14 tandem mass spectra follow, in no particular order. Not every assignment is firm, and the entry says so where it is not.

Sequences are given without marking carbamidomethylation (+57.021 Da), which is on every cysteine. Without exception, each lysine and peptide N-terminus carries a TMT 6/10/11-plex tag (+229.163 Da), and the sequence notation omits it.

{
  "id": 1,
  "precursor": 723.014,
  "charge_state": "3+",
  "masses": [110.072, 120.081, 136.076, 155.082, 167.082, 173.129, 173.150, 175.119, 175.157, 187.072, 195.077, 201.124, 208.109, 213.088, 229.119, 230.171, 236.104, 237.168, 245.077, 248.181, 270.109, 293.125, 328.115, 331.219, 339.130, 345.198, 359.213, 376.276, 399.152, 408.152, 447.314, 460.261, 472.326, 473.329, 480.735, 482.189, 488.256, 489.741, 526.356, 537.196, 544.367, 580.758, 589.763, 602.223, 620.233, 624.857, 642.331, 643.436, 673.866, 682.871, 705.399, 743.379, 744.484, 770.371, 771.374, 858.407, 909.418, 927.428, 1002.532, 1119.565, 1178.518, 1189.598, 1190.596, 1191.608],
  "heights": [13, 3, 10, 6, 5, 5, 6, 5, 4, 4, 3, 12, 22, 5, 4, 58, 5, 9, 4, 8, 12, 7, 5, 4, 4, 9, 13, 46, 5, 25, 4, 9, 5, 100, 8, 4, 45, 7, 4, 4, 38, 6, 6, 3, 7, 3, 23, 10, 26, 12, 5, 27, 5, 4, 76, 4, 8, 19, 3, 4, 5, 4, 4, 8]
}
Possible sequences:
* EEPGESS(+79.97)PGDETVAPK, 0.98
Modifications: phosphorylation on S7; Intensity explained: 65%; From protein: Zinc fingers and homeoboxes protein 1 (Zhx1, P70121); Protein's organism: Mus musculus; Measured neutral mass: 2166.020 Da; Residues whose order the peaks leave open: P3-G4, S7-E11
What each peak is:
ion	m/z
y1	376.28
y2	473.33
y2++	237.17
y3	544.37
y4	643.44
y5	744.48
b1	359.21
b2	488.26
b4	642.33
b5	771.37
b6	858.41
y3-H2O	526.36
b7-H3PO4	927.43
a1	331.22
a2	460.26
a5	743.38
int(PG)	155.08
int(TV-CO)	173.13
int(GE)	187.07
int(TV)	201.12
int(DE)	245.08
int(PGD)	270.11
int(PGDE)	399.15
whole tag	230.17

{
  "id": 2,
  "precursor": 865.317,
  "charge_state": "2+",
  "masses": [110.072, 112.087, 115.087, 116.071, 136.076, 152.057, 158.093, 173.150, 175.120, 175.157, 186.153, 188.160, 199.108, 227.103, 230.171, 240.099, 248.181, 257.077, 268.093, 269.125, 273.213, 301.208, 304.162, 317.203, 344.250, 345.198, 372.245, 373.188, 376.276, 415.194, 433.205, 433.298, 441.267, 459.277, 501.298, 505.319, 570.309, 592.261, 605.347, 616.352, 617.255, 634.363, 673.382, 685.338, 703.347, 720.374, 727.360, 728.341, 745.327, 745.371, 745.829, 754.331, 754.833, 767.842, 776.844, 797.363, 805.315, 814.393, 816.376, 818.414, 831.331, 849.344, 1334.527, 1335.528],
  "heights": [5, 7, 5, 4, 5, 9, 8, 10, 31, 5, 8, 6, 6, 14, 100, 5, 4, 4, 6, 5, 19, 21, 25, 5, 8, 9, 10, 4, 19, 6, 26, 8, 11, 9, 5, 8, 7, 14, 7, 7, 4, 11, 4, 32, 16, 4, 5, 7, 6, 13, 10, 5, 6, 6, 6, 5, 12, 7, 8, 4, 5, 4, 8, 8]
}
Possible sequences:
* AAS(+79.97)EDMTS(+79.97)DEER, 0.85
* AAS(+79.97)EDMT(+79.97)SDEER, 0.10
* AASEDMT(+79.97)S(+79.97)DEER, 0.05
The doubt is over which residue is modified.
Modifications: phosphorylation on S3 and phosphorylation on S8; Intensity explained: 49%; From protein: Protein capicua homolog (Cic, Q924A2); Protein's organism: Mus musculus; Measured neutral mass: 1728.619 Da; Residues whose order the peaks leave open: S3-D9
What each peak is (best match):
ion	m/z
y1	175.12
y2	304.16
y3	433.21
b1	301.21
b2	372.25
y1-NH3	158.09
y3-H2O	415.19
y5-H3PO4	617.26
y7-H3PO4	849.34
b3-H3PO4	441.27
b4-H3PO4	570.31
b5-H3PO4	685.34
b6-H3PO4	816.38
a1	273.21
a2	344.25
immonium R-NH3	112.09
whole tag	230.17

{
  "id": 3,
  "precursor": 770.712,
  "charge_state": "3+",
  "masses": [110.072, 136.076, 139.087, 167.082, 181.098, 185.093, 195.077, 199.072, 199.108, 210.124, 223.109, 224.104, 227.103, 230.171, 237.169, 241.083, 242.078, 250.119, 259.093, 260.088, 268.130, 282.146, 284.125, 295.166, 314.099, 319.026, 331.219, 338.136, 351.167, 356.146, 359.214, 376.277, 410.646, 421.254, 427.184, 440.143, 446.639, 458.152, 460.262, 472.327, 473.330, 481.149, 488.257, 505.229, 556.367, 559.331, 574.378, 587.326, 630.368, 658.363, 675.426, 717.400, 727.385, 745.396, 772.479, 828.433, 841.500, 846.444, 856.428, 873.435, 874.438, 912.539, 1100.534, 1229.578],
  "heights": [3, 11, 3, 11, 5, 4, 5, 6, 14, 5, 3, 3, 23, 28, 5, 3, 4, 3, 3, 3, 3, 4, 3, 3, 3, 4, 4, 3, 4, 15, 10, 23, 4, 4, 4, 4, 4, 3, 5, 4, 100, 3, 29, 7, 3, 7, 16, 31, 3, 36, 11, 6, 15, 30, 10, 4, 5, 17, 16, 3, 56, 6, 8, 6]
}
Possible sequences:
* EEVASEPEEAAS(+79.97)PTTPK, 0.99
Modifications: phosphorylation on S12; Intensity explained: 82%; From protein: Nucleolar protein 56 (Nop56, Q9D6Z1); Protein's organism: Mus musculus; Measured neutral mass: 2309.114 Da; Residues whose order the peaks leave open: P7-E8, A10-S12
What each peak is:
ion	m/z
y1	376.28
y2	473.33
y2++	237.17
y3	574.38
y4	675.43
y5	772.48
b1	359.21
b2	488.26
b3	587.33
b4	658.36
b5	745.40
b6	874.44
b8	1100.53
b9	1229.58
y3-H2O	556.37
y6-H3PO4	841.50
y6-H3PO4++	421.25
y7-H3PO4	912.54
b5-H2O	727.39
b6-H2O	856.43
a1	331.22
a2	460.26
a3	559.33
a4	630.37
a5	717.40
a6	846.44
int(PT-H2O)	181.10
int(PT)	199.11
int(EP)	227.10
int(EE-H2O)	241.08
int(EE)	259.09
int(EPE-H2O)	338.14
int(EPE)	356.15
int(PEEA)	427.18
whole tag	230.17

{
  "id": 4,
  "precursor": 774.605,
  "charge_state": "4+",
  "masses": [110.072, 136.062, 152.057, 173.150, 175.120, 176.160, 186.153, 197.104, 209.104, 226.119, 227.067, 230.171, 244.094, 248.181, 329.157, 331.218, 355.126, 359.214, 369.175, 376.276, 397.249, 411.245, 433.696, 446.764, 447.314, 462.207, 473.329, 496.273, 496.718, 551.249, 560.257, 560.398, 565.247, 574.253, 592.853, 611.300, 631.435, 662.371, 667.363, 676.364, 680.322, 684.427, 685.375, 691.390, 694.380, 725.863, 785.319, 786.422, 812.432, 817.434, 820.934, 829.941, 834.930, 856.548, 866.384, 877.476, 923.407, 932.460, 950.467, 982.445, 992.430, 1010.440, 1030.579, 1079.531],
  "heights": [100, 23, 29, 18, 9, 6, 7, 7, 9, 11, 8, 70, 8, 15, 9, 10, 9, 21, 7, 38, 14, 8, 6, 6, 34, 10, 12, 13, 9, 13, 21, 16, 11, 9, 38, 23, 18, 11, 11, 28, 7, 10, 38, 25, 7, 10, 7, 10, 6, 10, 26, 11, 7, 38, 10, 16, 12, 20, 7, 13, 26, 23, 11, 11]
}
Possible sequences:
* EHDS(+79.97)GEGSHIS(+79.97)GQSNGRDPQALAK, 0.60
* EHDS(+79.97)GEGSHISGQS(+79.97)NGRDPQALAK, 0.35
The doubt is over which residue is modified.
From protein: Protein argonaute-1 (Ago1, Q8CJG1); Protein's organism: Mus musculus; Measured neutral mass: 3094.391 Da
What each peak is (best match):
ion	m/z
y1	376.28
y2	447.31
y3	560.40
y4	631.44
y6	856.55
y9++	592.85
b1	359.21
b2	496.27
b3	611.30
b4-H3PO4	680.32
b5-H3PO4++	369.18
b6-H3PO4	866.38
b6-H3PO4++	433.70
b7-H3PO4	923.41
b7-H3PO4++	462.21
b8-H3PO4	1010.44
b9-H3PO4++	574.25
a1	331.22
int(GEG)	244.09
int(GRD)	329.16
immonium H	110.07
whole tag	230.17

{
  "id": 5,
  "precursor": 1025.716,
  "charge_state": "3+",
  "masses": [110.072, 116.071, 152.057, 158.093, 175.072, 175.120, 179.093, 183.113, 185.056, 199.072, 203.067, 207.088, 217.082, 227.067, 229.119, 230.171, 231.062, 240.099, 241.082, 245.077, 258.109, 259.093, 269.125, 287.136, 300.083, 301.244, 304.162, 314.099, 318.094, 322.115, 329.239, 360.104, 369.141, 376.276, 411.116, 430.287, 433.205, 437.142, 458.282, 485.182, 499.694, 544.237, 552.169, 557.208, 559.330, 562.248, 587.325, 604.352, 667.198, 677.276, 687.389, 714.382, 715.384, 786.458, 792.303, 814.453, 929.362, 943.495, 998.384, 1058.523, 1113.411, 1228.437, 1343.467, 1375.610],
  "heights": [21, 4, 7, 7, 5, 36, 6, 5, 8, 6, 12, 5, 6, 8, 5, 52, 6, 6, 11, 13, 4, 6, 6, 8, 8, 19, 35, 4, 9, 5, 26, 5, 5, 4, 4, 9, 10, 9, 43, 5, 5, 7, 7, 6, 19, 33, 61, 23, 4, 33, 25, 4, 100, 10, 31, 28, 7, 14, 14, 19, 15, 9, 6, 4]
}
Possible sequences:
* VEEQVEDSDDEEDDDS(+79.97)HDDEEER selected as M+1, 0.99
Modifications: phosphorylation on S16; Intensity explained: 88%; From protein: RNA-binding protein 28 (Rbm28, Q8CGC6); Protein's organism: Mus musculus; Measured neutral mass: 3074.126 Da (M+1 peak); Residues whose order the peaks leave open: S8-D10, E11-S16
What each peak is:
ion	m/z
y1	175.12
y2	304.16
y3	433.21
y4	562.25
y5	677.28
y6	792.30
y7	929.36
b1	329.24
b2	458.28
b3	587.33
b4	715.38
b5	814.45
b6	943.50
b7	1058.52
b10	1375.61
y1-NH3	158.09
y2-NH3	287.14
y4-H2O	544.24
y8-H3PO4	998.38
y8-H3PO4++	499.69
y9-H3PO4	1113.41
y9-H3PO4++	557.21
y10-H3PO4	1228.44
y11-H3PO4	1343.47
a1	301.24
a2	430.29
a3	559.33
a4	687.39
a5	786.46
int(DS-CO)	175.07
int(DS-H2O)	185.06
int(DS)	203.07
int(ED-CO)	217.08
int(ED-H2O)	227.07
int(VE)	229.12
int(DD)	231.06
int(EQ-H2O)	240.10
int(EE-H2O)	241.08
int(ED)	245.08
int(EQ)	258.11
int(EE)	259.09
int(DSD-H2O)	300.08
int(DSD)	318.09
int(DDE)	360.10
immonium H	110.07
whole tag	230.17

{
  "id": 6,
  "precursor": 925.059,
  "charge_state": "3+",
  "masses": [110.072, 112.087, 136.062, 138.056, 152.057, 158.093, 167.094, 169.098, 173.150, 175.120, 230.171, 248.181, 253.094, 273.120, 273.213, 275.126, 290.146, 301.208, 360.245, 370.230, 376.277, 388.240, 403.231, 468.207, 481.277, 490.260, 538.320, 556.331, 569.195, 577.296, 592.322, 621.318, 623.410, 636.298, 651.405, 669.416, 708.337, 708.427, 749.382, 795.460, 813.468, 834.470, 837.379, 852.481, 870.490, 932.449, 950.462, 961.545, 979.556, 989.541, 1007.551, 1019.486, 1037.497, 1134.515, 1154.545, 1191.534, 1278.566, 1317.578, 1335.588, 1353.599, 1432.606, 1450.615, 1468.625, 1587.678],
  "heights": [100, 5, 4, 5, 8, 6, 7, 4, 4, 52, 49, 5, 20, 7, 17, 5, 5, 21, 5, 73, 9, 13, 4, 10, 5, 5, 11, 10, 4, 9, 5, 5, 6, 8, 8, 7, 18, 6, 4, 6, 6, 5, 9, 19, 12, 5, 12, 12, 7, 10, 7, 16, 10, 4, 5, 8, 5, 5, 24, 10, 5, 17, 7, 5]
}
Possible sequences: no reliable match
Measured neutral mass: 2772.155 Da

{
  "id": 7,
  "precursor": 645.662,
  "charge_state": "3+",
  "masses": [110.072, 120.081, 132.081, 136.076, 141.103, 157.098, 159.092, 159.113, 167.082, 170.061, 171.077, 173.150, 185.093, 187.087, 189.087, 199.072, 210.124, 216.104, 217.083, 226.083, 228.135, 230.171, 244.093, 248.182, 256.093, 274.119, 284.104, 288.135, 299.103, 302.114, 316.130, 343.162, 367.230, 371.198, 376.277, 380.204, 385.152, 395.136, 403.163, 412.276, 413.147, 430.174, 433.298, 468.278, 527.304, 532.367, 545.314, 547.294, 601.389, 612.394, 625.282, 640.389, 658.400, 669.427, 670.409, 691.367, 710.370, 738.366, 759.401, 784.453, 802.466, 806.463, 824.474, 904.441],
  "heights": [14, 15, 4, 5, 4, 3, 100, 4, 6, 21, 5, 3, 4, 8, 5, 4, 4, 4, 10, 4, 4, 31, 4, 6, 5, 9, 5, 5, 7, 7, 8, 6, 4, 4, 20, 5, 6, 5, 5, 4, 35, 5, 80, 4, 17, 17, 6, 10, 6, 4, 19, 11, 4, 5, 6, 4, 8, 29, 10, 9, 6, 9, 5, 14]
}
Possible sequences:
* S(+79.97)LDLPSIGGSS(+79.97)VGK, 0.75
* S(+79.97)LDLPSIGGS(+79.97)SVGK, 0.15
The doubt is over which residue is modified.
From protein: Synergin gamma (Synrg, Q5SV85); Protein's organism: Mus musculus; Measured neutral mass: 1933.964 Da
What each peak is (best match):
ion	m/z
y1	376.28
y2	433.30
y3	532.37
b3	625.28
b4	738.37
y4-H3PO4	601.39
y7-H3PO4	802.47
b2-H3PO4	412.28
b3-H3PO4	527.30
b4-H3PO4	640.39
b6-H3PO4	824.47
b6-H2O	904.44
a4	710.37
int(IGG)	228.14
whole tag	230.17

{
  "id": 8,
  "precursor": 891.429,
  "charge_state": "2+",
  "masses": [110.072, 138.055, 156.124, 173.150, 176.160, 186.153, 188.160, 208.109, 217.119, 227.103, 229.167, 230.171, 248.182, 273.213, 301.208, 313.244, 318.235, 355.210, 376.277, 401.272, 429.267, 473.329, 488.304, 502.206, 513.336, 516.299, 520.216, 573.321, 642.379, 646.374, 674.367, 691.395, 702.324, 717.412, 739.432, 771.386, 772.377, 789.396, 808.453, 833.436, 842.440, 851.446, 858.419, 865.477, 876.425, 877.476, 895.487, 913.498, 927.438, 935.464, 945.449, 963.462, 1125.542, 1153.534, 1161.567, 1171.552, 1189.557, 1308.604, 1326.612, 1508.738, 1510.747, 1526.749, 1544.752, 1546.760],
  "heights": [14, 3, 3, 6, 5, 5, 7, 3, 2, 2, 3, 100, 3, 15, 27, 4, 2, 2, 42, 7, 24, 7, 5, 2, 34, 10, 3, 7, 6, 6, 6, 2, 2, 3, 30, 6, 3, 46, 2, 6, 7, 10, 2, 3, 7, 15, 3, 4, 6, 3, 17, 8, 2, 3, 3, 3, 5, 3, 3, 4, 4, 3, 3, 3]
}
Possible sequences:
* AQSGTDSS(+79.97)PEHK, 0.98
Modifications: phosphorylation on S8; Intensity explained: 73%; From protein: Serine/arginine repetitive matrix protein 2 (Srrm2, Q8BTI8); Protein's organism: Mus musculus; Measured neutral mass: 1780.843 Da; Residues whose order the peaks leave open: none
What each peak is:
ion	m/z
y1	376.28
y2	513.34
y3	642.38
y4	739.43
b1	301.21
b2	429.27
b3	516.30
b4	573.32
b5	674.37
b6	789.40
b7	876.43
y5-H3PO4	808.45
y6-H3PO4	895.49
b6-H2O	771.39
b7-H2O	858.42
b8-H3PO4	945.45
b10-H3PO4	1171.55
b11-H3PO4	1308.60
a1	273.21
a2	401.27
a3	488.30
a5	646.37
parent-H3PO4++	842.44
int(PE)	227.10
immonium H	110.07
whole tag	230.17
b6-H2O isotope	772.38

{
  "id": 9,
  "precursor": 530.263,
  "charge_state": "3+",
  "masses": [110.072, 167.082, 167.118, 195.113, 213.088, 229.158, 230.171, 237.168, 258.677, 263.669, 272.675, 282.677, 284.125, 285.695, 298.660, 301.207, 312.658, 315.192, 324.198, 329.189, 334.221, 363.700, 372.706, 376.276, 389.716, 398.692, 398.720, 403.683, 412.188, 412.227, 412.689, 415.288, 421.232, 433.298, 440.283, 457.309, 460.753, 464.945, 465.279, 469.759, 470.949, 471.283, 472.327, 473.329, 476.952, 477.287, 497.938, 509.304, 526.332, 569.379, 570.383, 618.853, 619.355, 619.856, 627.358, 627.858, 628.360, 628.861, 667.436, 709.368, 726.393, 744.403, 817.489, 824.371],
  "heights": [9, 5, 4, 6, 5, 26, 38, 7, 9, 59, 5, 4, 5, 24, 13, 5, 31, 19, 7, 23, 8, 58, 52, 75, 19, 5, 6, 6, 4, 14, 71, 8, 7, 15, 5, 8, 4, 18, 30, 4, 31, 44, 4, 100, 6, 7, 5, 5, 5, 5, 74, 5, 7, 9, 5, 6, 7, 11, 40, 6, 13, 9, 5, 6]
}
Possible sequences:
* ARS(+79.97)MS(+79.97)PPPK, 0.99
Modifications: phosphorylation on S3 and phosphorylation on S5; Intensity explained: 54%; From protein: Serine/arginine-rich splicing factor 6 (Srsf6, Q3TWW8); Protein's organism: Mus musculus; Measured neutral mass: 1587.767 Da; Residues whose order the peaks leave open: M4-S5
What each peak is:
ion	m/z
y1	376.28
y2	473.33
y2++	237.17
y3	570.38
y3++	285.70
y4	667.44
y4++	334.22
b1	301.21
b2	457.31
b2++	229.16
b3++	312.66
b2-NH3	440.28
b3-H3PO4	526.33
b3-H3PO4++	263.67
b4-H3PO4++	329.19
b5-H3PO4	824.37
b5-H3PO4++	412.69
int(PP-CO)	167.12
int(PP)	195.11
whole tag	230.17

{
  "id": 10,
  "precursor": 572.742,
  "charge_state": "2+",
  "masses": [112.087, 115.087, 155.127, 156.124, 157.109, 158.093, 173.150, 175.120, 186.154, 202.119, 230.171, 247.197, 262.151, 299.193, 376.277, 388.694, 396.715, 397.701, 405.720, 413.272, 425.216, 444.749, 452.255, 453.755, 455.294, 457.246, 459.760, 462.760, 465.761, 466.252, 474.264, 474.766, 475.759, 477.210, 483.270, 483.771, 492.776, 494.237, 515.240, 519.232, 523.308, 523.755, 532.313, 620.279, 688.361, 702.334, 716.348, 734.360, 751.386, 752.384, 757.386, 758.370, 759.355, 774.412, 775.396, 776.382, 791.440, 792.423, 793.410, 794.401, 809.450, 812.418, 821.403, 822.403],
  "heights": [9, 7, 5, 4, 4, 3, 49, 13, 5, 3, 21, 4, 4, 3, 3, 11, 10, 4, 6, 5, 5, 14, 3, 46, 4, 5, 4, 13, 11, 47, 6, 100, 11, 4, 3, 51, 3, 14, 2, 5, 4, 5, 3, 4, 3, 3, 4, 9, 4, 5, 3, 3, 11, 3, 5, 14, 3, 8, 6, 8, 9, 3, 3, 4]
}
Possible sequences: unidentified
Measured neutral mass: 1143.469 Da

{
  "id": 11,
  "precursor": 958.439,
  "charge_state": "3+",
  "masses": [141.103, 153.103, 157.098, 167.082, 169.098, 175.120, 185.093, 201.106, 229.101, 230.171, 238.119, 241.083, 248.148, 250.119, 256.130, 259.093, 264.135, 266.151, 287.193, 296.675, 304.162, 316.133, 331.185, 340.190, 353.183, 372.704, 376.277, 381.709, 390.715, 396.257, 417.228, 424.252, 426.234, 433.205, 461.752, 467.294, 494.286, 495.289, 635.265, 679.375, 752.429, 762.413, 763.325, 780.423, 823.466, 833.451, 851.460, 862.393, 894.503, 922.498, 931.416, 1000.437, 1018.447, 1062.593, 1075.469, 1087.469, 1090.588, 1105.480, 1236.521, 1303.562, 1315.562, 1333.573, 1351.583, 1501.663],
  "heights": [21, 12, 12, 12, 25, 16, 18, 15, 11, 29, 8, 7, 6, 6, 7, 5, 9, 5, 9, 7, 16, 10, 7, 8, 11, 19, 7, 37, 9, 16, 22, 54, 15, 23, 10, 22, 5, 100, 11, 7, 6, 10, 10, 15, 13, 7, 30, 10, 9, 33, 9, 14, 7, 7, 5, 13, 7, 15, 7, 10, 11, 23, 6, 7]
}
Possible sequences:
* GHAPSTAAPAPSPAPMSSS(+79.97)VQSDEER, 0.90
* GHAPSTAAPAPSPAPMSS(+79.97)SVQSDEER, 0.10
The doubt is over which residue is modified.
Modifications: phosphorylation on S19; Intensity explained: 87%; From protein: Transmembrane protein 163 (Tmem163, Q8C996); Protein's organism: Mus musculus; Measured neutral mass: 2872.295 Da; Residues whose order the peaks leave open: P9-A10, P11-S19, S22-D23
What each peak is (best match):
ion	m/z
y1	175.12
y2	304.16
y3	433.21
y5	635.27
y6	763.33
y7	862.39
b1	287.19
b2	424.25
b3	495.29
b3++	248.15
b4++	296.68
b5	679.38
b5++	340.19
b6	780.42
b6++	390.72
b7	851.46
b7++	426.23
b8	922.50
b8++	461.75
b10	1090.59
y8-H3PO4	931.42
y9-H3PO4	1018.45
y10-H3PO4	1105.48
y11-H3PO4	1236.52
y12-H3PO4	1333.57
y14-H3PO4	1501.66
b5-H2O++	331.19
b6-H2O	762.41
b6-H2O++	381.71
b7-H2O	833.45
b7-H2O++	417.23
a2	396.26
a3	467.29
a6	752.43
a7	823.47
a8	894.50
a10	1062.59
int(AP-CO)	141.10
int(PS-CO)	157.10
int(PS-H2O)	167.08
int(AP)	169.10
int(PS)	185.09
int(PM-CO)	201.11
int(PM)	229.10
int(APS-H2O)	238.12
int(EE-H2O)	241.08
int(APS)	256.13
int(EE)	259.09
int(PAP)	266.15
int(PMS)	316.13
int(PAPS)	353.18
whole tag	230.17

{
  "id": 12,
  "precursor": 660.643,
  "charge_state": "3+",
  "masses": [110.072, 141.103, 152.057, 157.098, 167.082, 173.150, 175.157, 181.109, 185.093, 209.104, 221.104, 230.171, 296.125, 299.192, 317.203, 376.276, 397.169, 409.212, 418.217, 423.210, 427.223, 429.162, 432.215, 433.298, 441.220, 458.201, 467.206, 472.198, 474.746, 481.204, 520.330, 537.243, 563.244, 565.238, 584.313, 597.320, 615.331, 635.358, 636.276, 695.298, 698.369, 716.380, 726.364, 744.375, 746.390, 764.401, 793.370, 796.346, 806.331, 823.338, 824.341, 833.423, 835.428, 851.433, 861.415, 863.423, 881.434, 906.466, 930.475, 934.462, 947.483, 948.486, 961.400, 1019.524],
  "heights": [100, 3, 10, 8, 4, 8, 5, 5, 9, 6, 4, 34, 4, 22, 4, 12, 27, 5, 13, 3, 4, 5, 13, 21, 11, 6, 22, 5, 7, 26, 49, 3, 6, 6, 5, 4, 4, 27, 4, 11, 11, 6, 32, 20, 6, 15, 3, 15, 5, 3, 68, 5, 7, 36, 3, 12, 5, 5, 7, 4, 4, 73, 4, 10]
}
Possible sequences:
* S(+79.97)PSGGEHAPSEDSGK, 0.98
Modifications: phosphorylation on S1; Intensity explained: 76%; From protein: Phosphatidylinositol-3-phosphate phosphatase MTMR7 (Mtmr7, Q9Z2C9); Protein's organism: Mus musculus; Measured neutral mass: 1978.907 Da; Residues whose order the peaks leave open: P2-G5
What each peak is:
ion	m/z
y1	376.28
y2	433.30
y3	520.33
y4	635.36
y5	764.40
y6	851.43
y7	948.49
y7++	474.75
y8	1019.52
b1	397.17
b5	695.30
b6	824.34
b7	961.40
b7++	481.20
y5-H2O	746.39
y6-H2O	833.42
y7-H2O	930.48
b3-H2O	563.24
b5-H3PO4	597.32
b6-H3PO4	726.36
b6-H2O	806.33
b7-H3PO4	863.42
b7-H3PO4++	432.22
b7-H2O++	472.20
b8-H3PO4	934.46
a6	796.35
int(PS-CO)	157.10
int(PS-H2O)	167.08
int(HA-CO)	181.11
int(PS)	185.09
int(HA)	209.10
int(PSED)	429.16
int(PSGGEH)	565.24
immonium H	110.07
whole tag	230.17

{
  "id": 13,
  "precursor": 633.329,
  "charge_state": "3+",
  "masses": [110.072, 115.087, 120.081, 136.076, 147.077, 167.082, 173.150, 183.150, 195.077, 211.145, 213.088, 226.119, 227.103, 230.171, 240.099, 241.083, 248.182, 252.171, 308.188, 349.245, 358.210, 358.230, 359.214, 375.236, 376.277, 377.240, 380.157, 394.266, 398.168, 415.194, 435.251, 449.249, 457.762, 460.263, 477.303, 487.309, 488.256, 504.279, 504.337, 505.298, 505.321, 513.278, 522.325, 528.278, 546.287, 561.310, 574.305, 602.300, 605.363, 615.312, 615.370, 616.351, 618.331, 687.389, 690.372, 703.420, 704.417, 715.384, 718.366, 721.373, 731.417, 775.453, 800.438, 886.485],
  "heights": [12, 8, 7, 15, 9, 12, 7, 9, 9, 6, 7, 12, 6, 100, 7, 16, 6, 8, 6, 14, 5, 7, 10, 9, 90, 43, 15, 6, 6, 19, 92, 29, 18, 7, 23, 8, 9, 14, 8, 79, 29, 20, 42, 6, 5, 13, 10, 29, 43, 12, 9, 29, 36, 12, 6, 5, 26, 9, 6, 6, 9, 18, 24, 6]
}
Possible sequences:
* ETTGLS(+79.97)PQAAQEK, 0.99
Modifications: phosphorylation on S6; Intensity explained: 37%; From protein: Zinc finger protein with KRAB and SCAN domains 1 (Zkscan1, Q8BGS3); Protein's organism: Mus musculus; Measured neutral mass: 1896.965 Da; Residues whose order the peaks leave open: S6-Q8, A10-Q11
What each peak is:
ion	m/z
y1	376.28
y2	505.32
y4	704.42
y5	775.45
b1	359.21
b2	460.26
b3	561.31
b4	618.33
b5	731.42
y2-H2O	487.31
y3-H2O	615.37
y3-NH3	616.35
y3-H2O++	308.19
y4-NH3	687.39
y6-NH3	886.49
b6-H3PO4	800.44
a5	703.42
whole tag	230.17

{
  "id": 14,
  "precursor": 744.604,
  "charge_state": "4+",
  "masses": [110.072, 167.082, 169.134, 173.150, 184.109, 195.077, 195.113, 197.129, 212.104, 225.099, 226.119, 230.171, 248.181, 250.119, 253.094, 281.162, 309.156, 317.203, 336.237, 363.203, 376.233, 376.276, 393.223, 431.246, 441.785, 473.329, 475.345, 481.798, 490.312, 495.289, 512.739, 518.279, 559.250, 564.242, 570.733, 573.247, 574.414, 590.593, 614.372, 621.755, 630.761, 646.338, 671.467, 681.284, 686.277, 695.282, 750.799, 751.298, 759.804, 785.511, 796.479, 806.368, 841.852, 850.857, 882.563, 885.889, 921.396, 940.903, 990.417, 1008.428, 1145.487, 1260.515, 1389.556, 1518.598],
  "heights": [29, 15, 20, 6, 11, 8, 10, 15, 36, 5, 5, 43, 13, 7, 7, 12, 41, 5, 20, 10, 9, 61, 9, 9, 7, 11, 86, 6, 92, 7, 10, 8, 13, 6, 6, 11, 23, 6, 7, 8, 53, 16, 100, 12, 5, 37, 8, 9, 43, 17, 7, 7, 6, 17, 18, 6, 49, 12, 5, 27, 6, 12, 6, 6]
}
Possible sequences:
* SNSQCDSHDEEIS(+79.97)PTPPNPVVK, 0.95
Modifications: phosphorylation on S13; Intensity explained: 84%; From protein: cAMP-dependent protein kinase type I-beta regulatory subunit (Prkar1b, P12849); Protein's organism: Mus musculus; Measured neutral mass: 2974.387 Da; Residues whose order the peaks leave open: I12-T15
What each peak is:
ion	m/z
y1	376.28
y2	475.35
y3	574.41
y4	671.47
y4++	336.24
y5	785.51
y6	882.56
y6++	441.79
y7++	490.31
b1	317.20
b2	431.25
b3	518.28
b4	646.34
b5	806.37
b6	921.40
b7	1008.43
b8	1145.49
b8++	573.25
b9	1260.52
b9++	630.76
b10	1389.56
b10++	695.28
b11	1518.60
b11++	759.80
y7-NH3++	481.80
b7-H2O	990.42
b8-H2O++	564.24
b9-H2O++	621.76
b10-H2O++	686.28
b11-H2O++	750.80
b11-NH3++	751.30
b13-H3PO4++	850.86
int(PV-CO)	169.13
int(PN-CO)	184.11
int(PP)	195.11
int(PV)	197.13
int(PN)	212.10
int(SH)	225.10
int(HD)	253.09
int(PPN)	309.16
immonium H	110.07
whole tag	230.17

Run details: The origin of the sample is Mus musculus.